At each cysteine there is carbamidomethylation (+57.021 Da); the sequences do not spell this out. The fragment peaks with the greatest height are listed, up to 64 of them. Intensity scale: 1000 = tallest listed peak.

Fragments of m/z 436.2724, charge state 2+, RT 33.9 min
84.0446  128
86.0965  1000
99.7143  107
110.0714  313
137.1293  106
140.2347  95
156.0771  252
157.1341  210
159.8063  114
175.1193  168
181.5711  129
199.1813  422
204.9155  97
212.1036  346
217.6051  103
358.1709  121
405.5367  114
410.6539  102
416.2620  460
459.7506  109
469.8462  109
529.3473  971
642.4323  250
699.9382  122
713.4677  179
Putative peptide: ASAIIIQR
Match probability: 99%
PTMs: none; Bonds covered: 5 of 7; From protein: Abnormal spindle-like microcephaly-associated protein (ASPM, Q8IZT6); Organism: Homo sapiens; Observed mass: 870.530 Da; Order not shown by the fragments: A1-S2, I6-Q7
Assignments: immonium Q-NH3 = 84.0446; immonium L/I = 86.0965; y1 = 175.1193; b3-H2O = 212.1036; y3 = 416.2620; y4 = 529.3473; y5 = 642.4323; y6 = 713.4677

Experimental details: This sample is of Homo sapiens origin. The enzyme used for digestion was trypsin. Spectra were acquired by HCD fragmentation; the instrument was Orbitrap Eclipse.